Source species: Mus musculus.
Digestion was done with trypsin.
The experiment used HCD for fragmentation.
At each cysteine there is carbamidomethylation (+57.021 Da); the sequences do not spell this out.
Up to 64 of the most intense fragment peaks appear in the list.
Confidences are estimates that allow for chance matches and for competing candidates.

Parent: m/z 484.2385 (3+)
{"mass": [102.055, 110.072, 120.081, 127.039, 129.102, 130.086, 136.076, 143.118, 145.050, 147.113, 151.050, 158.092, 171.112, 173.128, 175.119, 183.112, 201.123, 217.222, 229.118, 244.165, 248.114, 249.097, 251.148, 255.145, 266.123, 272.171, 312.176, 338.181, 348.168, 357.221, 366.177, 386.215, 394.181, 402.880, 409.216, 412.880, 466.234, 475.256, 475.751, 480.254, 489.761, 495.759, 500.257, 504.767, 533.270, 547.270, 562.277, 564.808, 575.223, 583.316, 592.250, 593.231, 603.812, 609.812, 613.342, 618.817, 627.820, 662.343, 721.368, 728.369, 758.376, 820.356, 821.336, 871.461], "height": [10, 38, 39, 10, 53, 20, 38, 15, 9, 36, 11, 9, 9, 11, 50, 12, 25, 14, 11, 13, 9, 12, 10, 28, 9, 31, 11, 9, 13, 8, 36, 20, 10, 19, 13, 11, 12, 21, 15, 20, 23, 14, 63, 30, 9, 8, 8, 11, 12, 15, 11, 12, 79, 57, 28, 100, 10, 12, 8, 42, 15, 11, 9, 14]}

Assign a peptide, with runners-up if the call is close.
QHQESLDINNPR
Probability: 0.99

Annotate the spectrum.
102.055 (immonium E); 110.072 (immonium H); 158.092 (y_1-NH3); 175.119 (y_1); 248.114 (b_2-H2O); 249.097 (b_2-NH3); 255.145 (y_2-NH3); 266.123 (b_2); 272.171 (y_2); 386.215 (y_3); 394.181 (b_3); 500.257 (y_4); 592.250 (b_5-H2O); 593.231 (b_5-NH3); 613.342 (y_5); 728.369 (y_6); 820.356 (b_7-H2O); 821.336 (b_7-NH3)

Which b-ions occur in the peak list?
b2 and b3.